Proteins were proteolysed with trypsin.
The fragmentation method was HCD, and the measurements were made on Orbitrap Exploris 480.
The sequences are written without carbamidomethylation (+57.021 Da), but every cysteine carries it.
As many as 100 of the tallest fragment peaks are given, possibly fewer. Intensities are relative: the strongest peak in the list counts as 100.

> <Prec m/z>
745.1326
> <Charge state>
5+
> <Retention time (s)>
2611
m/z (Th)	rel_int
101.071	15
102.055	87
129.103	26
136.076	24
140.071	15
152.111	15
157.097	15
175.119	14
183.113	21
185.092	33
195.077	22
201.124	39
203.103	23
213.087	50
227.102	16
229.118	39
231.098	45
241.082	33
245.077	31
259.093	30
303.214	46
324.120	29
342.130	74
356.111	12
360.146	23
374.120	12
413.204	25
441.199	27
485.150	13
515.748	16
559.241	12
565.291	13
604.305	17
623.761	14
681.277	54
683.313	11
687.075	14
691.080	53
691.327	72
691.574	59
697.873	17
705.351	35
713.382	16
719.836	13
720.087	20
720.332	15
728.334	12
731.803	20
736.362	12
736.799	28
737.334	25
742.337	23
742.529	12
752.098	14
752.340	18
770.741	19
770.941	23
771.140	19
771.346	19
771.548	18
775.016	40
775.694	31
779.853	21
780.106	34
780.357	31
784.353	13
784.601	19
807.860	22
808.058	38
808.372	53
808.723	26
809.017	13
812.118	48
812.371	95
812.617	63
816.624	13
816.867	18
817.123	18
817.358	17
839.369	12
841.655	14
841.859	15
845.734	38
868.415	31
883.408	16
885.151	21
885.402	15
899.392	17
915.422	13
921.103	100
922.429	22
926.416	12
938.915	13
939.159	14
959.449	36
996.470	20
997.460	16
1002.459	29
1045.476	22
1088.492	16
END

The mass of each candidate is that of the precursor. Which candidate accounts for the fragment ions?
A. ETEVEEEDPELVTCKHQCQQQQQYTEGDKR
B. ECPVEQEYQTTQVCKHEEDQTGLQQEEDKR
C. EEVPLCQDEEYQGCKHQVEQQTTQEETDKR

Choose A, ETEVEEEDPELVTCKHQCQQQQQYTEGDKR. b and y ions with a match: 16 for A, 3 for B and 5 for C.

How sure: 0.99
Ions assigned: 101.071 (Imm-Q); 102.055 (a1); 136.076 (Imm-Y); 152.111 (y2^2+); 175.119 (y1); 203.103 (a2); 213.087 (b2-H2O); 231.098 (b2); 303.214 (y2); 342.130 (b3-H2O); 356.111 (internal EED-H2O); 360.146 (b3); 374.120 (internal EED); 441.199 (b4-H2O); 604.305 (y5); 705.351 (y6); 775.016 (y18^3+); 845.734 (y20^3+); 868.415 (y7); 921.103 (y22^3+); 959.449 (y23^3+); 996.470 (y8); 1002.459 (y24^3+); 1045.476 (y25^3+); 1088.492 (y26^3+)